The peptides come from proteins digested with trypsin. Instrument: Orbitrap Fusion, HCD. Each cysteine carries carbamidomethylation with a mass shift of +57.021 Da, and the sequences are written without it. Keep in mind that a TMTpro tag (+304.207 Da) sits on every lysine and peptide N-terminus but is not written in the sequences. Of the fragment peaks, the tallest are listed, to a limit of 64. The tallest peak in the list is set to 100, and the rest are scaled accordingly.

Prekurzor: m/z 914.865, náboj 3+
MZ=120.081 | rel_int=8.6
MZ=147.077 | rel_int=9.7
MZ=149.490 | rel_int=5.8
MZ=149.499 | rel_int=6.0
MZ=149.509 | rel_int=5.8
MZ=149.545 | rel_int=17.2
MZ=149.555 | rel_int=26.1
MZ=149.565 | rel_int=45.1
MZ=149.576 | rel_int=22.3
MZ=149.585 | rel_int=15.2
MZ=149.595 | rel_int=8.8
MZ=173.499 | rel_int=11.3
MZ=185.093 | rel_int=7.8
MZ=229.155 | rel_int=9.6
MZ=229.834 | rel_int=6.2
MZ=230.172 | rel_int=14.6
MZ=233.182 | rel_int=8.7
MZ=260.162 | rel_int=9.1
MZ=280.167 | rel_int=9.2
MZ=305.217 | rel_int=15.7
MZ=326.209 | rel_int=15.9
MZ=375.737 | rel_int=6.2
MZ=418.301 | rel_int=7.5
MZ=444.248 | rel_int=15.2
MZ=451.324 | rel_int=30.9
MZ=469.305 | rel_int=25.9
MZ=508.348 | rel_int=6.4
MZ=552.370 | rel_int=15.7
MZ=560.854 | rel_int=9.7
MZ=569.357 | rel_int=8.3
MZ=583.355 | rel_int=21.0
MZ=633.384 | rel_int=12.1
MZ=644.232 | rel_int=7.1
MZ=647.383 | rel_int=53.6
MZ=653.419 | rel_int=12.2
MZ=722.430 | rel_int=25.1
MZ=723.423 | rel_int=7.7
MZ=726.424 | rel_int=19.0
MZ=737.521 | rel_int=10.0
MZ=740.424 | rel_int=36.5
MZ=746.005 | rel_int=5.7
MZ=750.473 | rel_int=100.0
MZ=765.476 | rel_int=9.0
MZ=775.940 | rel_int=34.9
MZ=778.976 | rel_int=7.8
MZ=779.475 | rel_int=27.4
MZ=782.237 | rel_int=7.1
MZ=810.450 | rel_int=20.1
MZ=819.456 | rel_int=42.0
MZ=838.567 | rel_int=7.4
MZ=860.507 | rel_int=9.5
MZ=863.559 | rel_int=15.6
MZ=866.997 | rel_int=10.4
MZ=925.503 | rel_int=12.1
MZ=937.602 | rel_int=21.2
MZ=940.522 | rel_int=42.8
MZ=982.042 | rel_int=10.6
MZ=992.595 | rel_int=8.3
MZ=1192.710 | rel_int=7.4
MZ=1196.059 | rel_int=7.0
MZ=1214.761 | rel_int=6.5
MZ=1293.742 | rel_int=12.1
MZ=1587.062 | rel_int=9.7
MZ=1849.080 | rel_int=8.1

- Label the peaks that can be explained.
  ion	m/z
y1 +K	451.324
y2 +T	552.370
y3 +T	653.419
y4 +P	750.473
y4(2+)	375.737
y5 +L	863.559
y6 +E	992.595
y8 +SL	1192.710
b1 +K	737.521
b3 +AE	937.602
b3(2+)	469.305
b5(2+) +PM	583.355
b6(2+) +Q	647.383
b7(2+) +W	740.424
b8(2+) +A	775.940
b9(2+) +S	819.456
b11(2+) +LE	940.522
b9-H2O(2+)	810.450
b10-H2O(2+)	866.997
intact tag	305.217

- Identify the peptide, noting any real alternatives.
  KAEPMQWASLELPTTK
Certainty: 0.99

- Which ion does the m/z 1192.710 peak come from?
  Identity of m/z 1192.710: y8 - the last 8 residues (SLELPTTK), charge 1+.

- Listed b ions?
  b1, b3, b5, b6, b7, b8, b9 and b11.

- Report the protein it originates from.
  Cysteine and histidine-rich domain-containing protein 1 (Chordc1, Q9D1P4), residues 306 to 321.